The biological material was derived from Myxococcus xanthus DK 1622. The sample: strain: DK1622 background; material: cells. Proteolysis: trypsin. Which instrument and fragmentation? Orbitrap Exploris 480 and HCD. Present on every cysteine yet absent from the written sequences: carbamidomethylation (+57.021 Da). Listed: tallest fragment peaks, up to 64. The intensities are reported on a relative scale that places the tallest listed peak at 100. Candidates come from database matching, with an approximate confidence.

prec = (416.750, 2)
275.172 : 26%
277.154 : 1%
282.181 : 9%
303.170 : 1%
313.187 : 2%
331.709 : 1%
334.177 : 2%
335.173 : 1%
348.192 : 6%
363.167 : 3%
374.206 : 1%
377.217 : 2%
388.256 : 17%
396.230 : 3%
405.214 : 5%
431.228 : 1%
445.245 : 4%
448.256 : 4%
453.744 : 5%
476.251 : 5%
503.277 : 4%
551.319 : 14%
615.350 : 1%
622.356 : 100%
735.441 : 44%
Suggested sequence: PIAYIGAK [almost certain]
Modified residues: none
Chemical formula: C40H65N9O10
Intensity explained: 88%
Bonds covered: 6 of 7
From protein: Acetyltransferase component of pyruvate dehydrogenase complex (pdhC, Q1D8Y6)
Position in protein: 72-79
Neutral mass: 831.485 Da
Termini: one end was not made by the enzyme
Stretches of unproven order: A7-K8
Fragment annotation:
275.172 : 26% "y3"
277.154 : 1% "YI internal"
282.181 : 9% "b3"
303.170 : 1% "y6-17^2+"
313.187 : 2% "?"
331.709 : 1% "?"
334.177 : 2% "YIG internal"
335.173 : 1% "?"
348.192 : 6% "IAY internal"
363.167 : 3% "?"
374.206 : 1% "?"
377.217 : 2% "?"
388.256 : 17% "y4"
396.230 : 3% "?"
405.214 : 5% "AYIG internal"
431.228 : 1% "?"
445.245 : 4% "b4"
448.256 : 4% "?"
453.744 : 5% "?"
476.251 : 5% "?"
503.277 : 4% "?"
551.319 : 14% "y5"
615.350 : 1% "b6"
622.356 : 100% "y6"
735.441 : 44% "y7"